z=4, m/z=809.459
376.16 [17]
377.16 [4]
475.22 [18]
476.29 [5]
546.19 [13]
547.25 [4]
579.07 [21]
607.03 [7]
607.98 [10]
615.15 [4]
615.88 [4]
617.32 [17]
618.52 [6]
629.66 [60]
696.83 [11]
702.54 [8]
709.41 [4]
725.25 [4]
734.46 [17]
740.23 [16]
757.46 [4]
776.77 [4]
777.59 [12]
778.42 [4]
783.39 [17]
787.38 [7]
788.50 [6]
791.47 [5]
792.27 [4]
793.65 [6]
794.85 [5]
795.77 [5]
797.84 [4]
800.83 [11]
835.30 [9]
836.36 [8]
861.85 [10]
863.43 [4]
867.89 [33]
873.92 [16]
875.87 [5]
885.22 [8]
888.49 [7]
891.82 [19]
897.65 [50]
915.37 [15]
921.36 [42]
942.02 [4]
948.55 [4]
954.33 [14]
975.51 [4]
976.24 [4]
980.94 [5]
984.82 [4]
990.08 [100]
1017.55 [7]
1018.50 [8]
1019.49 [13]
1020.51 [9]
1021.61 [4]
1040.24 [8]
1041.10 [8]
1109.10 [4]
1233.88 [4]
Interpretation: [TMT6plex]-LTLYDIAHTPGVAADLSHIETK[Acetyl]AAVK[TMT6plex]
Certainty: 99%
Mods: a TMT 6/10/11-plex tag on the N-terminus, acetylation on K22 and a TMT 6/10/11-plex tag on K26 | Elemental formula: C141[13C]8H242N34[15N]2O43 | Intensity explained: 36% | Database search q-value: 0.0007 | Protein match: Malate dehydrogenase, mitochondrial (MDH2, P40926) | Residues the ladder does not order: L1-D5, P10-A13, A14-D15, L16-H18
Marked peaks: y1 at 376.16 | y1+i at 377.16 | y2 at 475.22 | y2+i at 476.29 | y3 at 546.19 | y3+i at 547.25 | b8^2 at 579.07 | y4 at 617.32 | y4+i at 618.52 | b9^2 at 629.66 | b18^3 at 702.54 | y11^2 at 734.46 | b19^3 at 740.23 | y5 at 787.38 | b13^2 at 791.47 | y21^3 at 800.83 | b5 at 835.30 | y6 at 888.49 | b6 at 948.55 | y7 at 1017.55 | b7 at 1019.49 | b7+i at 1020.51

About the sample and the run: Sample organism: Homo sapiens. Sample details: material: cells; health: high grade serous ovarian cancer; extract: acetyl-lysine peptide enrichment (acetylome); multiplexed conditions: cell line pairs (platinum-sensitive and resistant), carboplatin 8 h, 24 h or vehicle, plus bridge channel. The digestion used trypsin. Mass spectrometer Orbitrap Fusion, fragmentation CID. Fragment masses are of low resolution, good to about 0.5 m/z.